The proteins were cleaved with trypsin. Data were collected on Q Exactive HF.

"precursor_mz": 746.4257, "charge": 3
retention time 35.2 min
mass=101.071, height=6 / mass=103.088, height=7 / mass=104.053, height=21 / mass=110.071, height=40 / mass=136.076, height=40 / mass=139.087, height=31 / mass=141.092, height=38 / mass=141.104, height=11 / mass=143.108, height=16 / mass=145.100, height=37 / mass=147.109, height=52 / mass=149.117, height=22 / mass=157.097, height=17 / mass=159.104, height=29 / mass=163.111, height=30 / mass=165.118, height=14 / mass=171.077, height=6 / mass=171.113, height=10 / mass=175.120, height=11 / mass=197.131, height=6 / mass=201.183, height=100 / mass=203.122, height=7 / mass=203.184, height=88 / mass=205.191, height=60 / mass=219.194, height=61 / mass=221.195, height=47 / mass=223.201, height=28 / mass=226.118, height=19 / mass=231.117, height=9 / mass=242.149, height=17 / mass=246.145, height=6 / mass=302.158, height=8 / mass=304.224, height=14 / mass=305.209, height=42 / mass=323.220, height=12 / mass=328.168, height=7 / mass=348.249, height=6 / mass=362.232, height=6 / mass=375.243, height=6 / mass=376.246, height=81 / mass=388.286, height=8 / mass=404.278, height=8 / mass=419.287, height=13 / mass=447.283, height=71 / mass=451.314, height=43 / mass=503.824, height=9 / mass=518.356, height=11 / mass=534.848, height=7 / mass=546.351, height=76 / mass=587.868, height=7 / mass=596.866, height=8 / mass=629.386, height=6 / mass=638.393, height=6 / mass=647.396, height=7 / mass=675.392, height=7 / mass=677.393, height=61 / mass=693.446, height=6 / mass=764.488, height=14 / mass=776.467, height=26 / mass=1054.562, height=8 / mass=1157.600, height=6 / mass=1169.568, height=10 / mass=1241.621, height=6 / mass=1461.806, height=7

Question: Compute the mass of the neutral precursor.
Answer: With 1.00728 as the proton mass, (m/z − 1.00728) × 3 = 2236.255 Da.

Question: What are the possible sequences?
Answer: [iTRAQ8plex]-AAVMVYDDANK[iTRAQ8plex]K[iTRAQ8plex]
ID confidence: very high, 99%

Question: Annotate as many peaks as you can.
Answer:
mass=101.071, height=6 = ? / mass=103.088, height=7 = ? / mass=104.053, height=21 = immonium M / mass=110.071, height=40 = ? / mass=136.076, height=40 = immonium Y / mass=139.087, height=31 = ? / mass=141.092, height=38 = ? / mass=141.104, height=11 = ? / mass=143.108, height=16 = ? / mass=145.100, height=37 = ? / mass=147.109, height=52 = ? / mass=149.117, height=22 = ? / mass=157.097, height=17 = ? / mass=159.104, height=29 = ? / mass=163.111, height=30 = ? / mass=165.118, height=14 = ? / mass=171.077, height=6 = ? / mass=171.113, height=10 = ? / mass=175.120, height=11 = ? / mass=197.131, height=6 = ? / mass=201.183, height=100 = ? / mass=203.122, height=7 = ? / mass=203.184, height=88 = ? / mass=205.191, height=60 = ? / mass=219.194, height=61 = ? / mass=221.195, height=47 = ? / mass=223.201, height=28 = ? / mass=226.118, height=19 = ? / mass=231.117, height=9 = ? / mass=242.149, height=17 = ? / mass=246.145, height=6 = ? / mass=302.158, height=8 = ? / mass=304.224, height=14 = ? / mass=305.209, height=42 = whole tag / mass=323.220, height=12 = ? / mass=328.168, height=7 = ? / mass=348.249, height=6 = a1 / mass=362.232, height=6 = ? / mass=375.243, height=6 = ? / mass=376.246, height=81 = b1 / mass=388.286, height=8 = ? / mass=404.278, height=8 = ? / mass=419.287, height=13 = a2 / mass=447.283, height=71 = b2 / mass=451.314, height=43 = y1 / mass=503.824, height=9 = ? / mass=518.356, height=11 = a3 / mass=534.848, height=7 = y4++ / mass=546.351, height=76 = b3 / mass=587.868, height=7 = ? / mass=596.866, height=8 = ? / mass=629.386, height=6 = ? / mass=638.393, height=6 = ? / mass=647.396, height=7 = ? / mass=675.392, height=7 = ? / mass=677.393, height=61 = b4 / mass=693.446, height=6 = ? / mass=764.488, height=14 = ? / mass=776.467, height=26 = b5 / mass=1054.562, height=8 = ? / mass=1157.600, height=6 = ? / mass=1169.568, height=10 = b8 / mass=1241.621, height=6 = ? / mass=1461.806, height=7 = y7